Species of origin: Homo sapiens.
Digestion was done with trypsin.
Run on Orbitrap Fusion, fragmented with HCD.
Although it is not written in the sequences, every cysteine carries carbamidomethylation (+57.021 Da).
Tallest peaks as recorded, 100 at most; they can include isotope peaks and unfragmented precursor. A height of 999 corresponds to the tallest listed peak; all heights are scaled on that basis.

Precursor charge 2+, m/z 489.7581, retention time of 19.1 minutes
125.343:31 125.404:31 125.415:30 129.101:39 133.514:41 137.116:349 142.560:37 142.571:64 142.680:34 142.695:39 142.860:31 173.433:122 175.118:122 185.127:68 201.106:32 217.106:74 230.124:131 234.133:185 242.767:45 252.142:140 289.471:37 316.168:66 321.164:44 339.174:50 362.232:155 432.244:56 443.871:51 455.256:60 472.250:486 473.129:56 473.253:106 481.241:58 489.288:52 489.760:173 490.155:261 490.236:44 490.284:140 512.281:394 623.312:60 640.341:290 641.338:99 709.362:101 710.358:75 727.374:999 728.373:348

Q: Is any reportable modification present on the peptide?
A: Yep: a heavy SILAC label on K2 and a heavy SILAC label on R9.

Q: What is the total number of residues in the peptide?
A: 9 residues.

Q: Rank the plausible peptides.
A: DK[Label:13C(6)15N(2)]SQGAQAR[Label:13C(6)15N(4)] [99%]

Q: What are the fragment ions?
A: 727.374 y7+, 512.281 y5+, 728.373 y7+ iso1, 640.341 y6+, 234.133 b2-H2O+, 489.760 p++, 252.142 b2+, 709.362 y7-H2O+, 185.127 y1+, 623.312 y6-NH3+, 455.256 y4+, 481.241 p-NH3++, 432.244 y8++, 339.174 b3+, 321.164 b3-H2O+

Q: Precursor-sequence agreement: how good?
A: The m/z calculates to 489.7577, so the error is +0.7 ppm.

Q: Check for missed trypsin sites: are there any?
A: No missed sites.

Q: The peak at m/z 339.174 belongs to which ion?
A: For m/z 339.174, the assignment is b3+: the first 3 residues (DKS), charge 1+.